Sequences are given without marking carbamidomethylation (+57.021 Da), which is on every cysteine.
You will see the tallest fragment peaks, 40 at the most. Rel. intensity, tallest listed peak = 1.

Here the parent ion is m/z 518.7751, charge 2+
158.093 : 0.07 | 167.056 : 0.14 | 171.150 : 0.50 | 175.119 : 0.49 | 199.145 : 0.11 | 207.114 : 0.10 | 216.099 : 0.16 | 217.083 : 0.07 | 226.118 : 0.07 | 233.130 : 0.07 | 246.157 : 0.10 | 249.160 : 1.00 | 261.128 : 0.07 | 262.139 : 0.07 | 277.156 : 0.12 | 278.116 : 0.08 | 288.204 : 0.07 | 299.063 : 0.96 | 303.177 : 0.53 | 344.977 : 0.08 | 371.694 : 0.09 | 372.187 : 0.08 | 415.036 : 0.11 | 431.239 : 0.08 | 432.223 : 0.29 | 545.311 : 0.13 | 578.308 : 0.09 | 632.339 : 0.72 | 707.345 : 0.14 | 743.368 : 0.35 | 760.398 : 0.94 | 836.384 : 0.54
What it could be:
1. YLQSIEQR	0.99
PTMs: none
Elemental formula: C45H73N13O15
Calculated monoisotopic mass: 1035.5349 Da
Explained intensity: 59%
Backbone bonds with an ion: 6 of 7
Source protein: Uncharacterized protein (THAPSDRAFT_8838, B8LC69)
Identified fragments: y1 at 175.119, y2 at 303.177, y3 at 432.223, y4 at 545.311, y5 at 632.339, y6 at 760.398, b2 at 277.156, y1-NH3 at 158.093, y6-NH3 at 743.368, y6-H2O++ at 371.694, y6-NH3++ at 372.187, a2 at 249.160, internal-QS at 216.099

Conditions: Experimental condition: organism: Thalassiosira pseudonana; strain: CCMP1335; material: whole cells; treatment: cobalt added (no zinc); time: log phase; medium: EDTA-buffered trace metal seawater medium. Proteolysis: trypsin. These spectra were measured on Q Exactive.